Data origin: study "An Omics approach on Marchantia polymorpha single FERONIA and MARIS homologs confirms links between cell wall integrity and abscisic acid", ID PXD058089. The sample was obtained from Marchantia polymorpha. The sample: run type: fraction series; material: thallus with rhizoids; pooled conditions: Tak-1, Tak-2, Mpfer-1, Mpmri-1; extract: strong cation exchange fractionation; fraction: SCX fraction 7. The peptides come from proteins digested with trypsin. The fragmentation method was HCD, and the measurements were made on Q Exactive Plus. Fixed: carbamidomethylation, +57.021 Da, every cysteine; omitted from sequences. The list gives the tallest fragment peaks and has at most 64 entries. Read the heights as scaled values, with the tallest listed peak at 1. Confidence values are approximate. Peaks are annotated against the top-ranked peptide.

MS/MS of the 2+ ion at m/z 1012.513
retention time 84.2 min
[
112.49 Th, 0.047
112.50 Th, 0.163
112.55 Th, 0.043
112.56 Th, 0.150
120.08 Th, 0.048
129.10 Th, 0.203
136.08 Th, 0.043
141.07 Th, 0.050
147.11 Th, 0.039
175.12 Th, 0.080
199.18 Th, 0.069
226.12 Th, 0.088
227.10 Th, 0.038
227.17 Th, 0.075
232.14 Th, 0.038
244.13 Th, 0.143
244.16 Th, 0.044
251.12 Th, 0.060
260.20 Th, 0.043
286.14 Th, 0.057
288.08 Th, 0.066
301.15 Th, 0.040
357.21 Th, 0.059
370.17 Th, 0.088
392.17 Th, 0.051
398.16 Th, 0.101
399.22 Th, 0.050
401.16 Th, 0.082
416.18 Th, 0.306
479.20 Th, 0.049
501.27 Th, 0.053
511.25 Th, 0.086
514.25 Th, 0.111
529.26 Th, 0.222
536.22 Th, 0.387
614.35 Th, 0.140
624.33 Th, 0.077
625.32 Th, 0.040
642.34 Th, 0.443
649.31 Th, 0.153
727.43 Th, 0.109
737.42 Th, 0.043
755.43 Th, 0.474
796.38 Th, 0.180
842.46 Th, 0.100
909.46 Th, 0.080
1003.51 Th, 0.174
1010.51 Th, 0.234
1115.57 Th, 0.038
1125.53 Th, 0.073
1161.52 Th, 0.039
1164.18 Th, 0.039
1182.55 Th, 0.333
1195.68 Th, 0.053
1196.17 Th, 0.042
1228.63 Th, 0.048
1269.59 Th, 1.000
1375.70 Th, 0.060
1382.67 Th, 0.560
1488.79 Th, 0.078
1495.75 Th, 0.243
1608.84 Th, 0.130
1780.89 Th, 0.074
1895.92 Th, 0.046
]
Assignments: {"imm F": 120.08, "y1": 175.12, "internal LL-28": 199.18, "b2-18": 226.12, "b2-17": 227.10, "internal LL": 227.17, "y2": 232.14, "b2": 244.13, "internal GDL": 286.14, "internal DGD": 288.08, "b3": 301.15, "y3": 392.17, "b4-18": 398.16, "internal GDLL": 399.22, "internal DGDL": 401.16, "b4": 416.18, "y4": 479.20, "a5": 501.27, "b5-18": 511.25, "b5": 529.26, "y5": 536.22, "a6": 614.35, "b6-18": 624.33, "b6": 642.34, "y6": 649.31, "a7": 727.43, "b7-18": 737.42, "b7": 755.43, "y7": 796.38, "b8": 842.46, "y8": 909.46, "precursor-18^2": 1003.51, "y9": 1010.51, "b11": 1115.57, "y10": 1125.53, "y11": 1182.55, "b12": 1228.63, "y12": 1269.59, "b13": 1375.70, "y13": 1382.67, "b14": 1488.79, "y14": 1495.75, "y15": 1608.84, "y17": 1780.89, "y18": 1895.92}
Putative peptide: KDGDLLISGDTLFIGSCGR
Estimated confidence: 99%
Chemical formula: C86H142N24O30S
Explained intensity: 84%
Bond coverage: 18 of 18
From protein: Metallo-beta-lactamase domain-containing protein (AXG93_3960s1260, A0A176VJW4)
Species: Marchantia polymorpha